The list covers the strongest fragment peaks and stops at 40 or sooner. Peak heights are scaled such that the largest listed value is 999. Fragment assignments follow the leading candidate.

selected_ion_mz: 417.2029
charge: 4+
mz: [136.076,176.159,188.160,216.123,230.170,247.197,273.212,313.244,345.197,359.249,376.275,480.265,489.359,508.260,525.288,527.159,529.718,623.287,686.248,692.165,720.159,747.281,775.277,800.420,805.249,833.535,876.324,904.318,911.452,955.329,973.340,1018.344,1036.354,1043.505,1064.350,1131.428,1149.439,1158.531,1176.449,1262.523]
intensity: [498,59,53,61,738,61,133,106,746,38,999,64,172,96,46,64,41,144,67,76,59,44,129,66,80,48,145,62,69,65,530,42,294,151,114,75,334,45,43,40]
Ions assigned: y1 +K(tmt) 376.275, y2 +L 489.359, y6 1043.505, y7 +D 1158.531, b1 +(tmt)-D 345.197, b2 +Y 508.260, b3 +D 623.287, b5 +NE(ca) 904.318, b6 +C(cam) 1064.350, y1-17 359.249, y5-18 911.452, a2 480.265, a5 876.324, a6 1036.354, imm(Y) 136.076, whole tag 230.170
Leading candidate: (tmt)-DYDNEC(cam)LLK(tmt) with a calcium ion in place of two protons (+37.947 Da); the site is not settled
Estimated probability: 90%
Competing matches: none
Precursor neutral mass: 1664.782 Da

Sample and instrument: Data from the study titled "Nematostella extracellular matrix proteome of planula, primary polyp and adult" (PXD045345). Sample organism: Nematostella vectensis. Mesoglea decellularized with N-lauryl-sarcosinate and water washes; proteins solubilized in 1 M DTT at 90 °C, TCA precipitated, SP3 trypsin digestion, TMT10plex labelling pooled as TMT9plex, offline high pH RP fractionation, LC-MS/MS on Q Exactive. Sample conditions: material: decellularized mesoglea (extracellular matrix). Digestion enzyme: trypsin. MS used: Q Exactive.